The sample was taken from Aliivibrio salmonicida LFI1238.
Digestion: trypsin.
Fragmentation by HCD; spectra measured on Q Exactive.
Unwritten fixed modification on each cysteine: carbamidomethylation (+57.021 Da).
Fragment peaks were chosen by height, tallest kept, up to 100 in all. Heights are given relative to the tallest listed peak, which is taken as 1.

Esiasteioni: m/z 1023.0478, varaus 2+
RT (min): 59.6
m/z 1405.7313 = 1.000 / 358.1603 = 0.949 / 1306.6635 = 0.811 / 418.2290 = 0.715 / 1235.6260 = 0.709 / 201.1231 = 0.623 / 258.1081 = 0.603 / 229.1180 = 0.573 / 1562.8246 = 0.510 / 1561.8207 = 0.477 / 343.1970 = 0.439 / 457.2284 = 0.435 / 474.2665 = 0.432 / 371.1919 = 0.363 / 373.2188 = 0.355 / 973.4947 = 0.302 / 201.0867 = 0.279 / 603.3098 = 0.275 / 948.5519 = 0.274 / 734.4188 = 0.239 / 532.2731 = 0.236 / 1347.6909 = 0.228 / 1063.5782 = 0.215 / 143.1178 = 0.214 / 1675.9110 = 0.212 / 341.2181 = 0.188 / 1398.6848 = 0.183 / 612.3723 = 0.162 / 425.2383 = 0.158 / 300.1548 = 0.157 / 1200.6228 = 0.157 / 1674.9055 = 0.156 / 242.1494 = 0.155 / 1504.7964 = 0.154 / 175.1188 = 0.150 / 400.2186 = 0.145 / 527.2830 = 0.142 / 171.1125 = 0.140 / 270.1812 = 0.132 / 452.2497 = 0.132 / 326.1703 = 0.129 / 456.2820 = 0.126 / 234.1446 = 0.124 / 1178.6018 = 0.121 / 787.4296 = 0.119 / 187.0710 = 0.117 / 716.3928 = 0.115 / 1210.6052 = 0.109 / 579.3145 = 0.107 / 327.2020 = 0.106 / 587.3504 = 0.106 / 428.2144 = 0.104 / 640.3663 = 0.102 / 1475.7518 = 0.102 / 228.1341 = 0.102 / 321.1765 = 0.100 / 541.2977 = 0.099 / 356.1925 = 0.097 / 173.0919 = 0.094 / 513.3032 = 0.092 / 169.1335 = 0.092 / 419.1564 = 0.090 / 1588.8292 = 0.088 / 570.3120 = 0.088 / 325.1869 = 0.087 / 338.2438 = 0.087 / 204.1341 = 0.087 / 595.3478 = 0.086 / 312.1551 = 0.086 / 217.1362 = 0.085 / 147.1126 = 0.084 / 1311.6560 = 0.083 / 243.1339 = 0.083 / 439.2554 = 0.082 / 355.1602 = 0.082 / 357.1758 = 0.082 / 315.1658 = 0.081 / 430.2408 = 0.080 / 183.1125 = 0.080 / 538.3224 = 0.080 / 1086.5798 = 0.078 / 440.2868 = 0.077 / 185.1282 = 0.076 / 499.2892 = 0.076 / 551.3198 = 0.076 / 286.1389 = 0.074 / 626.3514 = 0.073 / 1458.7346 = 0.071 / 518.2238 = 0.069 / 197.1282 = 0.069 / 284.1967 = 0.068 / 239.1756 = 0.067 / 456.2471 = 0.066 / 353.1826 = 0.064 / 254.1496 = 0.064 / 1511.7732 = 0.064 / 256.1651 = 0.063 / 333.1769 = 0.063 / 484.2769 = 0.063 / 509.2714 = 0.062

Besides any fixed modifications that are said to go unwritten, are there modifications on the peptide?
None to report.

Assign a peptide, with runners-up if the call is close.
* AEGILGVVAGDDTIFITPTR (prob. 0.99)

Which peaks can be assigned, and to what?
{"y13": 1405.7313, "y12": 1306.6635, "y11": 1235.6260, "b3": 258.1081, "y15 13C": 1562.8246, "y15": 1561.8207, "a4": 343.1970, "y4": 474.2665, "b4": 371.1919, "y3": 373.2188, "b2": 201.0867, "y8": 948.5519, "y6": 734.4188, "y9": 1063.5782, "y16 13C": 1675.9110, "int GILG": 341.2181, "a7": 612.3723, "int EGI": 300.1548, "y16": 1674.9055, "y14": 1504.7964, "y1": 175.1188, "int LGV": 270.1812, "a5": 456.2820, "y10": 1178.6018, "int GVVA": 327.2020, "y5": 587.3504, "b7": 640.3663, "int VAG": 228.1341, "b6": 541.2977, "y3-NH3": 356.1925, "a2": 173.0919, "a6": 513.3032, "b15": 1458.7346, "int GIL": 284.1967, "b4-H2O": 353.1826, "int GVV": 256.1651, "b5": 484.2769}
Probably co-isolated: ADVSYISTGGGAFLEFVEGK/2 at m/z 1024.00, with y1 147.1126, b2 187.0710, y2 204.1341, b3 286.1389, y3 333.1769, y5 579.3145, y12 1210.6052, y13 1311.6560, y14 1398.6848, y15 1511.7732